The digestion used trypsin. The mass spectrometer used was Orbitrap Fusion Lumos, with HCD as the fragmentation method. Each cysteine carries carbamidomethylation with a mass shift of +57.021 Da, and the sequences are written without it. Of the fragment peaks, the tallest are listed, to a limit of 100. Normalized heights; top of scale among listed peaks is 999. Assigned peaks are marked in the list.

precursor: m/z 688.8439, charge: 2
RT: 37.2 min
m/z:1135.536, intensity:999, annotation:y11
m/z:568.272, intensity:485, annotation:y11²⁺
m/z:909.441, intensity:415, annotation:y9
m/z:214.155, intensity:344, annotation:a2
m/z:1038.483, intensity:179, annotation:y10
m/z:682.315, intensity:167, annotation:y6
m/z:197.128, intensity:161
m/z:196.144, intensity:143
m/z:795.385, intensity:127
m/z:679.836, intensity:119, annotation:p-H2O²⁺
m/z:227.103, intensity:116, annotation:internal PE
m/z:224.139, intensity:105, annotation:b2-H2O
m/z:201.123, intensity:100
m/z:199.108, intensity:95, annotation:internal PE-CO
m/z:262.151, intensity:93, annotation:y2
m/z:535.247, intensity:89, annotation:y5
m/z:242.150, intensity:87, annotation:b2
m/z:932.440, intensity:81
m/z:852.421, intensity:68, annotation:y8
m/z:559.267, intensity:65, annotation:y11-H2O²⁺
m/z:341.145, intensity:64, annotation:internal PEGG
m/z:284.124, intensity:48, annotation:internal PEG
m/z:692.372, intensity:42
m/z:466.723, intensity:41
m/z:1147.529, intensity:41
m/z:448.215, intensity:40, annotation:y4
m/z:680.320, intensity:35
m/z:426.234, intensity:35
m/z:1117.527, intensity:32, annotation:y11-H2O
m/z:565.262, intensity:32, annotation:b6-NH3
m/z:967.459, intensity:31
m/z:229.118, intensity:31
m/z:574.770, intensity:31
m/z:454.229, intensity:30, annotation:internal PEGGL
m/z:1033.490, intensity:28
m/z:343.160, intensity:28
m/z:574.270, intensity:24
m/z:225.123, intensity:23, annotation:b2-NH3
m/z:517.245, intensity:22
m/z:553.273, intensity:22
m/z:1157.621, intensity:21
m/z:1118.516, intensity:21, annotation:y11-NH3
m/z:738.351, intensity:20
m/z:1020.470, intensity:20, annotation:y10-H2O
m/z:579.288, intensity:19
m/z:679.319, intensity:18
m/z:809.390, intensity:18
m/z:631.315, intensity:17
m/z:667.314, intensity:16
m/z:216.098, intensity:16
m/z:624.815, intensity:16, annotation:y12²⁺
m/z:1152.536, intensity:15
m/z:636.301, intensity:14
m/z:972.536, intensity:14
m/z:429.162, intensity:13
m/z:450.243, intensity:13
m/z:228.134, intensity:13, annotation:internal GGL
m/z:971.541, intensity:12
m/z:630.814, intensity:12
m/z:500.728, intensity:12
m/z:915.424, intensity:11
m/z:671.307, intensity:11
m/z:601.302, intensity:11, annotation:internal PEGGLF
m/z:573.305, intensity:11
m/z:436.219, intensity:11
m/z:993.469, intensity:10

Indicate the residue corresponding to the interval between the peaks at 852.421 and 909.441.
The two peaks differ by 57.020; this matches glycine (G), residue mass 57.021.

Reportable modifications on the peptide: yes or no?
The answer is no.

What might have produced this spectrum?
QLPEGGLFSGESR (99%)